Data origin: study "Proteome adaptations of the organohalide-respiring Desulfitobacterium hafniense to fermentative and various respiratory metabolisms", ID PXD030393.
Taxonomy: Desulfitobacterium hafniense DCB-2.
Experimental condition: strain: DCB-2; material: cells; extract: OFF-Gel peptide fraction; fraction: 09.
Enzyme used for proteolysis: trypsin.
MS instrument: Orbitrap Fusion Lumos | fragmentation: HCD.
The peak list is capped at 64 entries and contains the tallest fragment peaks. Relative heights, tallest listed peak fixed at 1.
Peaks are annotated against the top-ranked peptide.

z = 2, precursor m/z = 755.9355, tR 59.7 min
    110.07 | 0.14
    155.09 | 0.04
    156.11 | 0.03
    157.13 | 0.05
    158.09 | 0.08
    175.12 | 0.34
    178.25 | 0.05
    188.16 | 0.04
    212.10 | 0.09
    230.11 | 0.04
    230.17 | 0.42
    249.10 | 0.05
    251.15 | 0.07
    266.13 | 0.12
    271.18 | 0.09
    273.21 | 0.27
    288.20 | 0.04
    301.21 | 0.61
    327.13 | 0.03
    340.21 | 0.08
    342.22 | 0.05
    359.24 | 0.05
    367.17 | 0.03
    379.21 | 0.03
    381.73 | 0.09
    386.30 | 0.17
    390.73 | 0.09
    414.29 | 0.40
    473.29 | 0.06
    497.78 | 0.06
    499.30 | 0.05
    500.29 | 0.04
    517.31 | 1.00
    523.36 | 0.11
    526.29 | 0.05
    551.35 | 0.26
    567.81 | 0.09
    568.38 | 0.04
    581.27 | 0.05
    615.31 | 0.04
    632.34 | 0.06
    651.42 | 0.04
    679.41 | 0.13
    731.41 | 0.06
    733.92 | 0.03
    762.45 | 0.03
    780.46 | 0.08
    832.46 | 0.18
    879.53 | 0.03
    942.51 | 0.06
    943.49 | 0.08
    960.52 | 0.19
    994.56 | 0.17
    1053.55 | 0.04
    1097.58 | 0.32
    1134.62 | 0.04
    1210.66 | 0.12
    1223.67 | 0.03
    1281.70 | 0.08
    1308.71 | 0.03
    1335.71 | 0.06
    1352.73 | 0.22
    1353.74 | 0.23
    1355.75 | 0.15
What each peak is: y1 at 175.12; y2 at 288.20; y3 at 359.24; y5 at 517.31; y6 at 632.34; y7 at 731.41; y8 at 832.46; y9 at 960.52; y10 at 1097.58; y11 at 1210.66; b1 at 301.21; b2 at 414.29; b3 at 551.35; b4 at 679.41; b5 at 780.46; b6 at 879.53; b7 at 994.56; b7^2 at 497.78; b8^2 at 526.29; b10 at 1223.67; y1-NH3 at 158.09; y2-NH3 at 271.18; y3-NH3 at 342.22; y5-H2O at 499.30; y5-NH3 at 500.29; y6-NH3 at 615.31; y9-H2O at 942.51; y9-NH3 at 943.49; b5-H2O at 762.45; b9-H2O at 1134.62; b9-H2O^2 at 567.81; a1 at 273.21; a2 at 386.30; a3 at 523.36; a4 at 651.42; QT-H2O internal at 212.10; QT internal at 230.11; IH internal at 251.15; HQ internal at 266.13; HQT internal at 367.17; IHQ internal at 379.21; immonium H at 110.07; intact tag at 230.17
Peptide call: [+229.1629]-AIHQTVDGTALR
How sure: almost certain
Elemental formula: C62[13C]4H112N19[15N]O20
Precursor error: +6.5 ppm
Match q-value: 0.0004
Source protein: Polynucleotide adenylyltransferase region (Dhaf_3428, B8FPL4)
Location: 806-817
Neutral mass: 1509.856 Da